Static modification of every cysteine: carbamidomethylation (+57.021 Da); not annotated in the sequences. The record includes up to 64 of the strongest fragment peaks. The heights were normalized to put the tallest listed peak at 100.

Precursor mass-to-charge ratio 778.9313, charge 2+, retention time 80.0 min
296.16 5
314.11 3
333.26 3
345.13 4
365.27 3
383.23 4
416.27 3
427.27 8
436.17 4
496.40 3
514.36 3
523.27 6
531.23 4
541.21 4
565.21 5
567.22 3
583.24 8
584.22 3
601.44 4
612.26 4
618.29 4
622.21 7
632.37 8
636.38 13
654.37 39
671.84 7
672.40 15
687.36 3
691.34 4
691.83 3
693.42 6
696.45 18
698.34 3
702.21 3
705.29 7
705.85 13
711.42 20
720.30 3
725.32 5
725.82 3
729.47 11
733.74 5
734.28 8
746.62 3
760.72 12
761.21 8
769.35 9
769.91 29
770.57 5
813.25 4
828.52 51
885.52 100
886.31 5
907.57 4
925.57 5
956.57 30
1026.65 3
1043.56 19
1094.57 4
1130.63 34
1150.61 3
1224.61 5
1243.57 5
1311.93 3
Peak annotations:
345.13,y3 +VAR
416.27,y4 +A
531.23,y5 +D
632.37,y6 +T
828.52,y8 +PV
885.52,y9 +G
956.57,y10 +A
1043.56,y11 +S
1130.63,y12 +S
314.11,b3 +LTV
427.27,b4 +L
514.36,b5 +S
601.44,b6 +S
672.40,b7 +A
729.47,b8 +G
925.57,b10 +PV
1026.65,b11 +T
296.16,b3-H2O
496.40,b5-H2O
654.37,b7-H2O
711.42,b8-H2O
907.57,b10-H2O
769.91,prec-H2O²⁺
Potential peptides: {"LTVLSSAGPVTDAVAR": "99%"}
Calculated monoisotopic mass: 1555.8570 Da | Intensity explained: 64% | Bond coverage: 10 of 15 | Observed mass: 1555.848 Da | Order not fixed by the main ion series: L1-V3, P9-V10, V14-R16

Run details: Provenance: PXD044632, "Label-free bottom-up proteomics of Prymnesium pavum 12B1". Sample organism: Prymnesium parvum. The sample: strain: 12B1; material: lyophilized cell pellet; extract: tryptic peptides (urea/SDS lysate). Cleavage enzyme: trypsin. The measurements used Orbitrap Fusion as the mass spectrometer and CID for fragmentation. The fragment scans are low resolution (about ±0.5 m/z).